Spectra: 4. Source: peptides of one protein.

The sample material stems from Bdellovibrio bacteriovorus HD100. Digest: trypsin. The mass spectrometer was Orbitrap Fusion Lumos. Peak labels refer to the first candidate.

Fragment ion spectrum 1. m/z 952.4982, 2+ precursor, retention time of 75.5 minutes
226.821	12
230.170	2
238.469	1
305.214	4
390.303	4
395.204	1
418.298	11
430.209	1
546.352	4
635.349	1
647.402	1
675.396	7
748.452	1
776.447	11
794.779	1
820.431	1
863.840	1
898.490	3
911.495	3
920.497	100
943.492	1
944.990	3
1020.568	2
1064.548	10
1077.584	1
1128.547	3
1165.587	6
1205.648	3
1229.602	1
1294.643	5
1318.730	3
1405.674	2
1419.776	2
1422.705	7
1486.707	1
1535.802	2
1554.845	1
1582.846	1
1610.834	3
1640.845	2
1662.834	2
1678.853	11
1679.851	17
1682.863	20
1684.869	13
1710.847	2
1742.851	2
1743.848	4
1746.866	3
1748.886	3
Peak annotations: 1128.547 y9 | 1229.602 y10 | 1486.707 y12 | 418.298 b1 | 546.352 b2 | 675.396 b3 | 776.447 b4 | 1020.568 b6 | 1077.584 b7 | 1205.648 b8 | 1318.730 b9 | 1419.776 b10 | 1582.846 b11 | 635.349 y5-CH4SO | 820.431 y7-CH4SO | 1064.548 y9-CH4SO | 1294.643 y11-CH4SO | 1422.705 y12-CH4SO | 390.303 a1 | 647.402 a3 | 748.452 a4 | 1554.845 a11 | 920.497 prec-CH4SO++ | 943.492 prec-H2O++ | 305.214 whole tag
Possible sequences:
  (+304.21)-LQETPFGQLTYM(+15.99)R [near certain, 99%]

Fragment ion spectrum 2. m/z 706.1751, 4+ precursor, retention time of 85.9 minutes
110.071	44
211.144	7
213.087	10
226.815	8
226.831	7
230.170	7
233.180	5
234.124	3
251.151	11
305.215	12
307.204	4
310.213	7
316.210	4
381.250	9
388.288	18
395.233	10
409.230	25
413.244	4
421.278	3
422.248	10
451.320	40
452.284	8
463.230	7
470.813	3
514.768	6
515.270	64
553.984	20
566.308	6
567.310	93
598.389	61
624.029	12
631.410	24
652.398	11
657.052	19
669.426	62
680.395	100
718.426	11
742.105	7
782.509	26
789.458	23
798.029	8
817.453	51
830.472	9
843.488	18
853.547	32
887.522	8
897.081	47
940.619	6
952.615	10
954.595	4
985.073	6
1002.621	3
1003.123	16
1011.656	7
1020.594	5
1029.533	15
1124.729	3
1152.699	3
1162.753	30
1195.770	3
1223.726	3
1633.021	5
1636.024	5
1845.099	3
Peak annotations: 451.320 y1 | 598.389 y2 | 669.426 y3 | 782.509 y4 | 853.547 y5 | 952.615 y6 | 1162.753 y8 | 798.029 y9++ | 897.081 y11++ | 954.595 y12++ | 1003.123 y13++ | 452.284 b1 | 567.310 b2 | 680.395 b3 | 817.453 b4 | 409.230 b4++ | 1029.533 b6 | 515.270 b6++ | 830.472 b9++ | 553.984 b9+++ | 624.029 b11+++ | 985.073 b12++ | 657.052 b12+++ | 1020.594 b13++ | 718.426 b14+++ | 742.105 b15+++ | 652.398 a3 | 789.458 a4 | 211.144 int(PL) | 213.087 int(PD) | 251.151 int(LH) | 310.213 int(PLV) | 381.250 int(PLVA) | 463.230 int(DLHP) | 631.410 int(PTK(+304.21)) | 843.488 int(PDPTK(+304.21)) | 940.619 int(PTK(+304.21)PLV) | 110.071 H immonium | 305.215 whole tag
Possible sequences:
  (+304.21)-FDLHPDPTK(+304.21)PLVALAFK(+304.21) [near certain, 99%]

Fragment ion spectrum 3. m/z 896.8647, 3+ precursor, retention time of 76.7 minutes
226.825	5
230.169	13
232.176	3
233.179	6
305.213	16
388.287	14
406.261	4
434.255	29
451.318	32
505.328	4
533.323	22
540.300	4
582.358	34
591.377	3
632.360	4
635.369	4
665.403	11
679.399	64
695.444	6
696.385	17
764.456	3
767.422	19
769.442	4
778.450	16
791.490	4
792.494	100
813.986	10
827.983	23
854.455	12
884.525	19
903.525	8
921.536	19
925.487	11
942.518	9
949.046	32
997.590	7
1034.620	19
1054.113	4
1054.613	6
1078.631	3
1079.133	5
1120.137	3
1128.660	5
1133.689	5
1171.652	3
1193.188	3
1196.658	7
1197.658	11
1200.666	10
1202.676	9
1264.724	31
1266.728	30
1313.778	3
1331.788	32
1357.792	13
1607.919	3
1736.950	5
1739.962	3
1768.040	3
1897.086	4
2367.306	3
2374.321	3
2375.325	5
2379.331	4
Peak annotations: 451.318 y1 | 582.358 y2 | 695.444 y3 | 792.494 y4 | 921.536 y5 | 1034.620 y6 | 1133.689 y7 | 1331.788 y9 | 1078.631 y14++ | 434.255 b1 | 533.323 b2 | 696.385 b3 | 767.422 b4 | 854.455 b5 | 925.487 b6 | 1357.792 b7 | 679.399 b7++ | 778.450 b9++ | 827.983 b10++ | 1768.040 b11 | 884.525 b11++ | 1897.086 b12 | 949.046 b12++ | 1054.113 b14++ | 903.525 y5-H2O | 1313.778 y9-H2O | 769.442 b9-H2O++ | 406.261 a1 | 505.328 a2 | 540.300 int(PTVLE) | 591.377 int(SAK(+304.21)) | 305.213 whole tag | 1054.613 b14++ isotope | 1079.133 y14++ isotope
Possible sequences:
  (+304.21)-EVYASAK(+304.21)PTVLEPIMK(+304.21) [near certain, 98%]

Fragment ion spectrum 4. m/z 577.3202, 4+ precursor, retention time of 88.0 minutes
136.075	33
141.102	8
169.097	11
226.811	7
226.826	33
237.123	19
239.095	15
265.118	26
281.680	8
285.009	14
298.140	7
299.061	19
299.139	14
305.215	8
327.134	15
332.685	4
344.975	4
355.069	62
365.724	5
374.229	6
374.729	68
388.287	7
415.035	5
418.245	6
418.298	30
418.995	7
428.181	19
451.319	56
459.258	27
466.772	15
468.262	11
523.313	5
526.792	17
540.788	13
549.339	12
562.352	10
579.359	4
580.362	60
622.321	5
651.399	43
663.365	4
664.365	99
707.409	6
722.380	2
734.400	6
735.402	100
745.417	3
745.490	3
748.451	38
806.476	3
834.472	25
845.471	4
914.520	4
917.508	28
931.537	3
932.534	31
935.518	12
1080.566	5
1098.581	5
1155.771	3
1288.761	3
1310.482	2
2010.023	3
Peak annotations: 451.319 y1 | 580.362 y2 | 651.399 y3 | 748.451 y4 | 374.729 y4++ | 418.245 y5++ | 932.534 y6 | 466.772 y6++ | 523.313 y7++ | 418.298 b1 | 549.339 b2 | 664.365 b3 | 735.402 b4 | 834.472 b5 | 935.518 b6 | 1098.581 b7 | 562.352 y2-H2O | 281.680 y2-H2O++ | 365.724 y4-H2O++ | 914.520 y6-H2O | 917.508 b6-H2O | 1080.566 b7-H2O | 707.409 a4 | 806.476 a5 | 141.102 int(PA-CO) | 169.097 int(PA) | 237.123 int(TY-CO) | 265.118 int(TY) | 298.140 int(PAE) | 299.139 int(YY-CO) | 327.134 int(YY) | 428.181 int(TYY) | 136.075 Y immonium | 305.215 whole tag
Possible sequences:
  (+304.21)-LMDAVTYYLPSPAEK(+304.21) [near certain, 99%]

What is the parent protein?
Elongation factor G 2 (fusA2, Q6MP77).

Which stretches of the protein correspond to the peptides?
LMDAVTYYLPSPAEK (273-287), FDLHPDPTKPLVALAFK (301-317), LQETPFGQLTYMR (318-330), EVYASAKPTVLEPIMK (594-609).

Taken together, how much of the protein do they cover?
Residues covered: 61; residues in the protein: 702; coverage: 9%.